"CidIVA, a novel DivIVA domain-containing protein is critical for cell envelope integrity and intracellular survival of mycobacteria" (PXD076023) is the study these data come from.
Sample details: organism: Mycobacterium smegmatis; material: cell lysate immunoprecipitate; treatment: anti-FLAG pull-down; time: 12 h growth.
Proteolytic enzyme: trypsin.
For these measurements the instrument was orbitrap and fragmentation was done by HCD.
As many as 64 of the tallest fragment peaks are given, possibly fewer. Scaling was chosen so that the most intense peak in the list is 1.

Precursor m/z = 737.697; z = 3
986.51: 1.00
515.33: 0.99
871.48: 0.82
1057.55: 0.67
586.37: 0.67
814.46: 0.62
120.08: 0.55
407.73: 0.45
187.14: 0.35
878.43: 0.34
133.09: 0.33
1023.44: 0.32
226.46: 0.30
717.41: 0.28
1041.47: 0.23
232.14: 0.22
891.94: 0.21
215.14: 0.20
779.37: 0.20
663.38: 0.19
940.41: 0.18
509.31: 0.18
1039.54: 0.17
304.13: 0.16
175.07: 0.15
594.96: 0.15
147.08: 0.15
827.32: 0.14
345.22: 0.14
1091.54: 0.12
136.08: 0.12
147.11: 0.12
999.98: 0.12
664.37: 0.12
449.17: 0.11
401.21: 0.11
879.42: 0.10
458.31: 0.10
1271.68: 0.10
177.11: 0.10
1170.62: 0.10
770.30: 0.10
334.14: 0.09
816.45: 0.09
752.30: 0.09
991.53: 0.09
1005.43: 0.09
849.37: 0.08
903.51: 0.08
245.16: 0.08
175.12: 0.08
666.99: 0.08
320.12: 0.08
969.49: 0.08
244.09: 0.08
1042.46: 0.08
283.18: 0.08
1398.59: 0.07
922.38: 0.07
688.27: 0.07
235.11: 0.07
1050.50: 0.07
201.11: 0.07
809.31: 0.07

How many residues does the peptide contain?
It contains 22 residues.

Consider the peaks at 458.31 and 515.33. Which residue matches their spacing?
The residue matching the gap of 57.02 is glycine (G), residue mass 57.02.

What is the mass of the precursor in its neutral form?
Take the m/z, subtract 1.00728, multiply what remains by 3, and you get 2210.069 Da.

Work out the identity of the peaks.
| m/z | ion |
|---|---|
| 175.12 | y1+ +R |
| 232.14 | y2+ +G |
| 345.22 | y3+ +L |
| 458.31 | y4+ +L |
| 515.33 | y5+ +G |
| 586.37 | y6+ +A |
| 717.41 | y7+ +M |
| 814.46 | y8+ +P |
| 407.73 | y8++ |
| 871.48 | y9+ +G |
| 986.51 | y10+ +D |
| 1057.55 | y11+ +A |
| 1170.62 | y12+ +I |
| 1271.68 | y13+ +T |
| 175.07 | b2+ +SS |
| 770.30 | b7+ |
| 827.32 | b8+ +G |
| 940.41 | b9+ +I |
| 969.49 | y10-NH3+ |
| 1039.54 | y11-H2O+ |
| 304.13 | b3-H2O+ |
| 752.30 | b7-H2O+ |
| 809.31 | b8-H2O+ |
| 1023.44 | b10-H2O+ |
| 147.08 | a2+ |
| 187.14 | int. IT-CO |
| 215.14 | int. IT |
| 235.11 | int. SF |
| 244.09 | int. ADG |
| 320.12 | int. DFG |
| 334.14 | int. FGE |
| 401.21 | int. TIAD |
| 449.17 | int. FGED |
| 120.08 | imm F |

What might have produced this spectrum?
SSFGEDFGITIADGPMAGLLGR (0.99)
Probable co-eluting peptide: LGEHNIDVLEGNEQFINAAK [z=3] - y1+ 147.11, y6+ 663.38, b8+ 878.43, b9+ 991.53, y10+ 1091.54